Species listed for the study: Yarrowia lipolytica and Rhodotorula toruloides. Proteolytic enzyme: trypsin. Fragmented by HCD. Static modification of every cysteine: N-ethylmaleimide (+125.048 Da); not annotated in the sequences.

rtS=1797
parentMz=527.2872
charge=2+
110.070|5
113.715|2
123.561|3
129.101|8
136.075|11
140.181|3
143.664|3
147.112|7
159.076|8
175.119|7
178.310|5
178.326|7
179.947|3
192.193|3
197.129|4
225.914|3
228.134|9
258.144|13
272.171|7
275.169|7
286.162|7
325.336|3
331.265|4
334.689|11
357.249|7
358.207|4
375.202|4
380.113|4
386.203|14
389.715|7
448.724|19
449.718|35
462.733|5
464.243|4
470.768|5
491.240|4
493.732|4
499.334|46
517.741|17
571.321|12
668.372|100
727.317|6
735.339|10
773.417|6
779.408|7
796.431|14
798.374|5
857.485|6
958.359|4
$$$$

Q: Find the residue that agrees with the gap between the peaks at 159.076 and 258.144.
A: Gap of 99.068 observed, consistent with residue mass 99.068 for valine (V).

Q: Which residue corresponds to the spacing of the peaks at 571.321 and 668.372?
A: The spacing comes out at 97.051. That corresponds to proline (P), residue mass 97.053.

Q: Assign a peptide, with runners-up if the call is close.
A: TGVQPPVAER 99%

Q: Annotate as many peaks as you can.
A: [(175.119, "y1 +R"), (375.202, "y3 +AE"), (571.321, "y5 +PV"), (286.162, "y5(2+)"), (668.372, "y6 +P"), (334.689, "y6(2+)"), (796.431, "y7 +Q"), (159.076, "b2 +TG"), (258.144, "b3 +V"), (386.203, "b4 +Q"), (779.408, "y7-NH3"), (389.715, "y7-H2O(2+)"), (358.207, "a4"), (197.129, "internal-PV"), (228.134, "internal-VQ")]